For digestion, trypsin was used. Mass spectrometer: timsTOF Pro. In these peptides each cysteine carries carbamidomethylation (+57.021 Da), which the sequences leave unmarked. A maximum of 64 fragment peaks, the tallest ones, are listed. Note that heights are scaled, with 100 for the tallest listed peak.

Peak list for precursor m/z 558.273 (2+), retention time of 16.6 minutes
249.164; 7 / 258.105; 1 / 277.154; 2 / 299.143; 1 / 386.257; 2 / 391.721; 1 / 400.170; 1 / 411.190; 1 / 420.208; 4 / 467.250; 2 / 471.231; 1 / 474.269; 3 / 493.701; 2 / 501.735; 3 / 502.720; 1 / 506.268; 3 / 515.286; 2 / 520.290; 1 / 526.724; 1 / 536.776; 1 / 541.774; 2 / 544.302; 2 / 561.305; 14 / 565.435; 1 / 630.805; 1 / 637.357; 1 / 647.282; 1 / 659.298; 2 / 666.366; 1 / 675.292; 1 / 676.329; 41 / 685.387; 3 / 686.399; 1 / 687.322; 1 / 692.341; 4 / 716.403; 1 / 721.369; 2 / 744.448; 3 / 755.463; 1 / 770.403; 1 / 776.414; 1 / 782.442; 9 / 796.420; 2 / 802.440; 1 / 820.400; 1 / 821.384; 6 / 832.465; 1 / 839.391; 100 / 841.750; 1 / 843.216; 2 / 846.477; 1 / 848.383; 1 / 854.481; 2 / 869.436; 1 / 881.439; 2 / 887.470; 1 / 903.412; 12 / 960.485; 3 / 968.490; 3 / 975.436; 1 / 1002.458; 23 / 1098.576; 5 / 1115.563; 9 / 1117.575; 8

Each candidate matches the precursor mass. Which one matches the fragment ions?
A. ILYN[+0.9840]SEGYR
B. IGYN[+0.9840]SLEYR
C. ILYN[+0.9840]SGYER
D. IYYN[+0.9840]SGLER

Option D. The counts of b and y ions that match are 2 for A, 2 for B, 2 for C and 7 for D.

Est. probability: 99%
Identified fragments: a2 = 249.164 | b2 = 277.154 | y7-H2O++ = 411.190 | y4 = 474.269 | y8++ = 501.735 | y5 = 561.305 | y6-NH3 = 659.298 | y6 = 676.329 | y7-H2O = 821.384 | y7 = 839.391 | y8 = 1002.458